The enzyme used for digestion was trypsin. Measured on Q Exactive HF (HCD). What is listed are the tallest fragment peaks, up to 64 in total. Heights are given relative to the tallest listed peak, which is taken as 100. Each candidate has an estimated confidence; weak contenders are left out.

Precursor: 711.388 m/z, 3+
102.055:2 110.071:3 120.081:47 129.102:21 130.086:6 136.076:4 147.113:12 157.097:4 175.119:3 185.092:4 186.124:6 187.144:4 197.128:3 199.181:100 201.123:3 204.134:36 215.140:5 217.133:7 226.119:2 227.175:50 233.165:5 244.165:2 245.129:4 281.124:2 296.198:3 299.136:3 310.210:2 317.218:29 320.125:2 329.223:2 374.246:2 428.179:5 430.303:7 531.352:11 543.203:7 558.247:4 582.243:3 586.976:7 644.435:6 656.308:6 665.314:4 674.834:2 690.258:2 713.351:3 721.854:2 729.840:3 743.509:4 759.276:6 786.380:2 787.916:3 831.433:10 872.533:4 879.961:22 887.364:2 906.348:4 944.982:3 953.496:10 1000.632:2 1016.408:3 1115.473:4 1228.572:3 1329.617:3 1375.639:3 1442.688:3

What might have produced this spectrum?
IIFPSNEDTDKEVITIIGK
Probability: 0.99

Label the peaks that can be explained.
102.055 [immonium E] | 120.081 [immonium F] | 129.102 [y1-H2O] | 130.086 [y1-NH3] | 147.113 [y1] | 157.097 [int PS-CO] | 185.092 [int PS] | 186.124 [y2-H2O] | 187.144 [int IT-CO] | 197.128 [int IT-H2O] | 199.181 [a2] | 204.134 [y2] | 215.140 [int IT] | 217.133 [int FP-CO] | 227.175 [b2] | 245.129 [int FP] | 281.124 [int PSN-H2O] | 299.136 [int PSN] | 317.218 [y3] | 374.246 [b3] | 428.179 [int PSNE] | 430.303 [y4] | 531.352 [y5] | 543.203 [int PSNED] | 586.976 [y16+++] | 644.435 [y6] | 743.509 [y7] | 787.916 [y14++] | 831.433 [y15++] | 879.961 [y16++] | 944.982 [y17-NH3++] | 953.496 [y17++] | 1000.632 [y9]